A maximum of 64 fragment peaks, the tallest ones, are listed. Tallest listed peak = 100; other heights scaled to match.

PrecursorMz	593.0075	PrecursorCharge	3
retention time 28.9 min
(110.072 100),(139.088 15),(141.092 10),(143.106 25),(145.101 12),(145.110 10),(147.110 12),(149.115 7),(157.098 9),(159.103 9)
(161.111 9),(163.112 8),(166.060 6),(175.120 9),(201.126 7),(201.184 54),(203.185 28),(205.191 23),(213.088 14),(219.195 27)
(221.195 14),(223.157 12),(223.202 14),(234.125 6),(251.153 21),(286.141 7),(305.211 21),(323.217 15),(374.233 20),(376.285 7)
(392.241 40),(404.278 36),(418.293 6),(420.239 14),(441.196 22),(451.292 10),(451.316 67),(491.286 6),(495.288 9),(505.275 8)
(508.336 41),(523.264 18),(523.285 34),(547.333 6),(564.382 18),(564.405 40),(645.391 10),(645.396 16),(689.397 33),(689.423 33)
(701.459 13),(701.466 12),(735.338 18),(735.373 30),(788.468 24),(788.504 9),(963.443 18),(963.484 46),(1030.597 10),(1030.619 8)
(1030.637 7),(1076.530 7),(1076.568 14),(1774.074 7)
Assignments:
m/z 451.316: y1 +K(itraq8)
m/z 564.405: y2 +L
m/z 701.459: y3 +H
m/z 451.292: y5^2+ +SI
m/z 963.484: b7
m/z 1076.568: b8 +I
m/z 110.072: immonium H
m/z 305.211: cleaved tag
Candidates: {"(itraq8)-AGEQDASIHLK(itraq8)": "probable"}
Modified residues: an iTRAQ 8-plex tag on the N-terminus and an iTRAQ 8-plex tag on K11
Molecular formula: C63[13C]14H129N21[15N]2O24
Calculated monoisotopic mass: 1775.9991 Da
Precursor mass error: +0.9 ppm
Explained intensity: 25%
Cleavages seen: 5 of 10
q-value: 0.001
Measured neutral mass: 1776.001 Da

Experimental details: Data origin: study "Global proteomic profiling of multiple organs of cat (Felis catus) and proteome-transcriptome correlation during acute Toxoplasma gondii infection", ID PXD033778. The sample was sourced from Felis catus. Sample conditions: time: 7 days post-infection. Digestion of the proteins employed trypsin. Acquired on TripleTOF 5600.